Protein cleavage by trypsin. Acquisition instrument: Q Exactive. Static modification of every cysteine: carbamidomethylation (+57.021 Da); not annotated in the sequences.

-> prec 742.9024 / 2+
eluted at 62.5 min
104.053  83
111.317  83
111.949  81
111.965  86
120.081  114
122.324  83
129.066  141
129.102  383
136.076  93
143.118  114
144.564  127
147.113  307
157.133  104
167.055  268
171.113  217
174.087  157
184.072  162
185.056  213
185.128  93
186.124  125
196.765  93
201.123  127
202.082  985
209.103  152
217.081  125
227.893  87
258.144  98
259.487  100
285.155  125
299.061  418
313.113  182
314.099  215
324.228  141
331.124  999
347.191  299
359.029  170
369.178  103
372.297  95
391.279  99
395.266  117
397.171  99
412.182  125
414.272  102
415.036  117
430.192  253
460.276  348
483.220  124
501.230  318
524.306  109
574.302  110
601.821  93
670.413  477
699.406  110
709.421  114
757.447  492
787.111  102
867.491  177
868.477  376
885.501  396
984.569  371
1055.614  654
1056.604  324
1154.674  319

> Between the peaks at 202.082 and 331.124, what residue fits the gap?
The distance between the peaks is 129.042, which fits the residue mass of glutamate (E), 129.043.

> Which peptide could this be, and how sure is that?
NSEVAVQSPILAEK, probability 99%

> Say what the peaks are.
y1-H2O = 129.102 | VA-CO internal = 143.118 | y1 = 147.113 | LA-CO internal = 157.133 | VA internal = 171.113 | a2 = 174.087 | b2-H2O = 184.072 | b2-NH3 = 185.056 | LA internal = 185.128 | b2 = 202.082 | SE internal = 217.081 | y2-H2O = 258.144 | b3-H2O = 313.113 | b3-NH3 = 314.099 | PIL internal = 324.228 | b3 = 331.124 | y3 = 347.191 | PILA internal = 395.266 | b4-H2O = 412.182 | b4 = 430.192 | y4 = 460.276 | b5-H2O = 483.220 | b5 = 501.230 | PILAE internal = 524.306 | y6 = 670.413 | y7 = 757.447 | y8-H2O = 867.491 | y8-NH3 = 868.477 | y8 = 885.501 | y9 = 984.569 | y10 = 1055.614 | y11 = 1154.674

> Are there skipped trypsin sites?
No missed sites.